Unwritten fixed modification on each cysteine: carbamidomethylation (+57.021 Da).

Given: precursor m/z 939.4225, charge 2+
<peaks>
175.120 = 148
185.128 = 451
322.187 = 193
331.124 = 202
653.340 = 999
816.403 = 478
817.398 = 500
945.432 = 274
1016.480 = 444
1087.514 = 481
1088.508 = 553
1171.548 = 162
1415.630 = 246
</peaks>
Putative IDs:
#1 LASQDEM(+15.99)AAEYPAYFR (0.99)
PTMs: oxidation on M7
Molecular formula: C83H120N20O28S
Monoisotopic mass: 1876.8302 Da
Explained intensity: 77%
Protein: Ribonucleoside-diphosphate reductase (RAM_14635, A0A9R0U8C9)
Residues: 227-242
Taxon: Amycolatopsis mediterranei
Ions assigned:
ion	m/z
y1	175.12
b2	185.13
y2	322.19
internal SQD	331.12
y5	653.34
y6	816.40
y8	1016.48
y9	1087.51
y9 isotope	1088.51

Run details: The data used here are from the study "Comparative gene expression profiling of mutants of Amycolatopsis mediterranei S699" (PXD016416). Organism: Amycolatopsis mediterranei S699. Conditions of this sample: material: cells. The protease here was trypsin. For these measurements the instrument was Q Exactive.